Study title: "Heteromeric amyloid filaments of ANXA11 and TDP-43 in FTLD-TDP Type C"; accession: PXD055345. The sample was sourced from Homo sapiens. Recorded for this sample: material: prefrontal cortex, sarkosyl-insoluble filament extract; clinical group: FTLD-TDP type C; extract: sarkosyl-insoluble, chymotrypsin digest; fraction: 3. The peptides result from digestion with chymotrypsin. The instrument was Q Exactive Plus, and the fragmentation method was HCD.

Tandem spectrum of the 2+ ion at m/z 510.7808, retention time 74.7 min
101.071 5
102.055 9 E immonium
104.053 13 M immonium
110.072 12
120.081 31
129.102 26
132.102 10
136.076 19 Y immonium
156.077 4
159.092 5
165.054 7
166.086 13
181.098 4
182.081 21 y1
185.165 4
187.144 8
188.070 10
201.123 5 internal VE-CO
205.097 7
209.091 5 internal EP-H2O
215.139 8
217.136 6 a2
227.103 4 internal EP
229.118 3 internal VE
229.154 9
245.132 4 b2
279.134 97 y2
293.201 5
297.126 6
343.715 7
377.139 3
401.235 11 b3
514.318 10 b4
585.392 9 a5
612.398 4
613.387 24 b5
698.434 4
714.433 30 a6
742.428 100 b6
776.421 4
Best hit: MLRIVEPY, probability 99%
Error: -0.3 ppm
Backbone bonds with an ion: 6 of 7
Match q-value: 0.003
Neutral mass: 1019.547 Da
Order not fixed by the main ion series: M1-L2